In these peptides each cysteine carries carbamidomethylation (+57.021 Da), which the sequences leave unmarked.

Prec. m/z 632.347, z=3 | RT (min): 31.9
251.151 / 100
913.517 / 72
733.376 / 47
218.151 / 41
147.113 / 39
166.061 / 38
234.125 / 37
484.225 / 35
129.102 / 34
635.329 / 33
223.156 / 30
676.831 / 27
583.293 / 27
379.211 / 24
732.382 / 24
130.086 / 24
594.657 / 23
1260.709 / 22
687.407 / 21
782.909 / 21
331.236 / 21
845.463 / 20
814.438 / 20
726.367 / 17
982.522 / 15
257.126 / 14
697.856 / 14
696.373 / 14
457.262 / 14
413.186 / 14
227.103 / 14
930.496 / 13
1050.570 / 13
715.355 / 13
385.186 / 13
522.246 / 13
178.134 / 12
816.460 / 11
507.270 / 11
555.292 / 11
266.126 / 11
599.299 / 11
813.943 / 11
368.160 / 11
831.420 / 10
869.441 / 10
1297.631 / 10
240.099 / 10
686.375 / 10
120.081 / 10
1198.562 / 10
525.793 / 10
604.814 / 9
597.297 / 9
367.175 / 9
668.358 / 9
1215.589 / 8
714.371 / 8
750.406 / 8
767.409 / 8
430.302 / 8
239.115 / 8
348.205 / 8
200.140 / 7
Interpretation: LHQQQPLHPEWAVLAK
Confidence in the match: very high
Formula: C88H135N25O22 | Explained intensity: 72% | From protein: Methylmalonyl-CoA mutase, mitochondrial (Mmut, P16332) | Observed mass: 1894.019 Da | Cleavage: one end was not made by the enzyme
Fragment matches: 147.113 = y1 +K, 218.151 = y2 +A, 331.236 = y3 +L, 430.302 = y4 +V, 816.460 = y7 +EWA, 913.517 = y8 +P, 457.262 = y8 2+, 1050.570 = y9 +H, 525.793 = y9 2+, 1260.709 = y11 +PL, 594.657 = y15 3+, 251.151 = b2 +LH, 379.211 = b3 +Q, 507.270 = b4 +Q, 635.329 = b5 +Q, 732.382 = b6 +P, 845.463 = b7 +L, 982.522 = b8 +H, 604.814 = b10 2+ +PE, 697.856 = b11 2+ +W, 733.376 = b12 2+ +A, 782.909 = b13 2+ +V, 129.102 = y1-H2O, 130.086 = y1-NH3, 200.140 = y2-H2O, 686.375 = y12-NH3 2+, 750.406 = y13-NH3 2+, 813.943 = y14-H2O 2+, 814.438 = y14-NH3 2+, 714.371 = b6-H2O, 715.355 = b6-NH3, 223.156 = a2, 227.103 = internal PE, 257.126 = internal QQ, 266.126 = internal HQ, 348.205 = internal PLH, 385.186 = internal QQQ, 413.186 = internal PEW, 522.246 = internal HQQQ, 583.293 = internal PEWAV, 696.373 = internal PEWAVL

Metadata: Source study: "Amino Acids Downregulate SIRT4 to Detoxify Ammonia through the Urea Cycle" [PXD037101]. Organism of origin: Mus musculus. Sample details: material: liver; extract: carbamyl-lysine peptide immunoenrichment. Proteins were proteolysed with trypsin. Peptides were fragmented with HCD and the spectra were recorded on Orbitrap Fusion Lumos.